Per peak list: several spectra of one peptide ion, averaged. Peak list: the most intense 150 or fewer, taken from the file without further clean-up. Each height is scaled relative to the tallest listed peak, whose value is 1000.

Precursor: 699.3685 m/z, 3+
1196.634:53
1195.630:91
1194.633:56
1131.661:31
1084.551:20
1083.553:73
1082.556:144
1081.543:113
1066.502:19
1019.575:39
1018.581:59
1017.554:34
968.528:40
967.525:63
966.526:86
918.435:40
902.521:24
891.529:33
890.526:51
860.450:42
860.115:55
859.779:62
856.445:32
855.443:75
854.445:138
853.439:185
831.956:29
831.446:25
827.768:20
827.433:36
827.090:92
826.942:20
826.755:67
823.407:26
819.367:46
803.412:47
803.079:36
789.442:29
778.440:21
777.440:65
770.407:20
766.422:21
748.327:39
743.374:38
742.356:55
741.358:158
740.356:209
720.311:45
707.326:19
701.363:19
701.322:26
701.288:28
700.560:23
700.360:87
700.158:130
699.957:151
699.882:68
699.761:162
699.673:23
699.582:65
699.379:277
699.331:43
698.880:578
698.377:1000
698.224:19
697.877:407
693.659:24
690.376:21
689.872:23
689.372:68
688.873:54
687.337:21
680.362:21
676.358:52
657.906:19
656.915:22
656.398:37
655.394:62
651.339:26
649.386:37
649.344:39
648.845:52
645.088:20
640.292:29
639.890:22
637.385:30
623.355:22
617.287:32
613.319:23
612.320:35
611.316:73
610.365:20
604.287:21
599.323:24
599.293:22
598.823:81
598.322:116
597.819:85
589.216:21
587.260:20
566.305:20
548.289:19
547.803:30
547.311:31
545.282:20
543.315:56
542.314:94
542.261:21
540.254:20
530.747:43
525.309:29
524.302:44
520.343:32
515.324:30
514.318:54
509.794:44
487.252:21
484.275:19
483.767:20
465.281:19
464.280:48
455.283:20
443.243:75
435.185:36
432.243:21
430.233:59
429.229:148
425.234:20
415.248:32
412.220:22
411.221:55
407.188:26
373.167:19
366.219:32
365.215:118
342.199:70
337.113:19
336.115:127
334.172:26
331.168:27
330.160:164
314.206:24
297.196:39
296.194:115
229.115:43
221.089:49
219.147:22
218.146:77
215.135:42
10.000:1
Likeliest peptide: GYDVGDISASLQLQEFLIK (90%)
Mods: none
Theoretical neutral mass: 2095.0837 Da
Backbone bonds with an ion: 11 of 18
Order taken from the database: G5-I7, S8-S10, F16-K19
Peak assignments: b3 = 336.12, y6 = 777.44, y8 = 1018.58, y7 = 890.53, b2 = 221.09, b7 = 720.31, y8(2+) = 509.79, y8 M+1 = 1019.58, y5 = 649.39, b4 = 435.19, y7 M+1 = 891.53, y4 = 520.34, y9 = 1131.66, y15(2+) M+1 = 831.96, a4 = 407.19, y15(2+) = 831.45, y18(3+) = 680.36, y6 M+1 = 778.44, b6-H2O = 589.22, b3 M+1 = 337.11

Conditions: Taxon: Zea mays. Fragmentation mode: CID.